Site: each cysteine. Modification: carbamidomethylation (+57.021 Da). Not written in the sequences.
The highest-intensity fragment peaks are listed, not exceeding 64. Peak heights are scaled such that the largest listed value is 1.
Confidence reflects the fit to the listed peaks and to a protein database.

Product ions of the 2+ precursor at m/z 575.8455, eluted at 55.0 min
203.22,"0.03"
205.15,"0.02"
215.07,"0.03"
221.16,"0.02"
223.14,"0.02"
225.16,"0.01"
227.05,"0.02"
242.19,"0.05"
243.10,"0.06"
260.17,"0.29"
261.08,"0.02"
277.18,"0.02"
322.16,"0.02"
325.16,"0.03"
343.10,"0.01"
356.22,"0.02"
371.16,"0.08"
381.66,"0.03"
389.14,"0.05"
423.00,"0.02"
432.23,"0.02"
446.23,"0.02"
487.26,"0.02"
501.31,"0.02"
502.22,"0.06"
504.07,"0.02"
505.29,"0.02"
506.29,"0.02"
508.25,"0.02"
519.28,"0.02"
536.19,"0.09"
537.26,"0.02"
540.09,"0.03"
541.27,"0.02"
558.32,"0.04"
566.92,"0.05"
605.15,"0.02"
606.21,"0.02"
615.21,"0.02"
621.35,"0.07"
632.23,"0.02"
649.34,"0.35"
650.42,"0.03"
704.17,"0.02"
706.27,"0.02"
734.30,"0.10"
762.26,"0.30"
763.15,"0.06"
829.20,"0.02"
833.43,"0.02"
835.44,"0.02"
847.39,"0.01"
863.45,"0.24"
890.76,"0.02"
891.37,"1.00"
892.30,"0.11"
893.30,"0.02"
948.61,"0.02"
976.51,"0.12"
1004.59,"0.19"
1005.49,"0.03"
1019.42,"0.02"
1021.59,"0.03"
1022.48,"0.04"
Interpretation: LKFNTTSVIK
Match probability: 90%
Modifications: none
Molecular formula: C53H91N13O15
Theoretical neutral mass: 1149.6758 Da
Intensity explained: 62%
Bond coverage: 4 of 9
Source protein: 116 kDa U5 small nuclear ribonucleoprotein component (EFTUD2, Q15029)
Measured neutral mass: 1149.676 Da
Fragment matches:
203.22,"0.03" = n/a
205.15,"0.02" = n/a
215.07,"0.03" = n/a
221.16,"0.02" = n/a
223.14,"0.02" = n/a
225.16,"0.01" = n/a
227.05,"0.02" = n/a
242.19,"0.05" = n/a
243.10,"0.06" = y(2)-NH3+
260.17,"0.29" = y(2)+
261.08,"0.02" = n/a
277.18,"0.02" = n/a
322.16,"0.02" = n/a
325.16,"0.03" = n/a
343.10,"0.01" = n/a
356.22,"0.02" = n/a
371.16,"0.08" = b(3)-H2O+
381.66,"0.03" = y(7)++
389.14,"0.05" = b(3)+
423.00,"0.02" = n/a
432.23,"0.02" = n/a
446.23,"0.02" = n/a
487.26,"0.02" = n/a
501.31,"0.02" = n/a
502.22,"0.06" = n/a
504.07,"0.02" = n/a
505.29,"0.02" = n/a
506.29,"0.02" = n/a
508.25,"0.02" = n/a
519.28,"0.02" = y(9)++
536.19,"0.09" = n/a
537.26,"0.02" = n/a
540.09,"0.03" = n/a
541.27,"0.02" = n/a
558.32,"0.04" = n/a
566.92,"0.05" = precursor-H2O++
605.15,"0.02" = n/a
606.21,"0.02" = n/a
615.21,"0.02" = n/a
621.35,"0.07" = n/a
632.23,"0.02" = n/a
649.34,"0.35" = n/a
650.42,"0.03" = n/a
704.17,"0.02" = n/a
706.27,"0.02" = n/a
734.30,"0.10" = n/a
762.26,"0.30" = y(7)+
763.15,"0.06" = y(7)+ isotope
829.20,"0.02" = n/a
833.43,"0.02" = n/a
835.44,"0.02" = n/a
847.39,"0.01" = n/a
863.45,"0.24" = a(8)+
890.76,"0.02" = n/a
891.37,"1.00" = b(8)+
892.30,"0.11" = b(8)+ isotope
893.30,"0.02" = n/a
948.61,"0.02" = n/a
976.51,"0.12" = a(9)+
1004.59,"0.19" = b(9)+
1005.49,"0.03" = b(9)+ isotope
1019.42,"0.02" = n/a
1021.59,"0.03" = n/a
1022.48,"0.04" = n/a

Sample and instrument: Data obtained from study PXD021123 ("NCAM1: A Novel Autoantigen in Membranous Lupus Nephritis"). Sample species: Homo sapiens. Enzyme: trypsin. MS instrument: Orbitrap Fusion Lumos | fragmentation: HCD. MS2 resolution: low (0.5 m/z tolerance).